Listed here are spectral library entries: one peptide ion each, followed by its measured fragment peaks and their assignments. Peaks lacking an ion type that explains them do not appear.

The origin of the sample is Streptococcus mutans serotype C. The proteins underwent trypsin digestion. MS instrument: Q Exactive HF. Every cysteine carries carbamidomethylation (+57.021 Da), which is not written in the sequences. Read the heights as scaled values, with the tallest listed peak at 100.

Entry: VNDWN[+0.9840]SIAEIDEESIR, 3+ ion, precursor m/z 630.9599
159.092 15 imm. W
173.092 6 internal AE-CO
173.128 6 internal SI-CO
175.119 25 y1
186.124 6 a2
201.087 14 internal AE
201.123 14 internal SI
214.119 13 b2
229.118 4 internal ID
230.078 4 internal ND
245.077 7 internal DE
288.203 5 y2
302.112 4 internal DW
329.145 16 b3
375.234 19 y3
487.231 12 y8-NH3^2+
504.278 24 y4
615.307 13 y5-H2O
633.320 47 y5
717.291 6 b6
748.347 100 y6
830.361 5 b7
861.431 40 y7
990.476 23 y8
1061.512 26 y9
How sure: very likely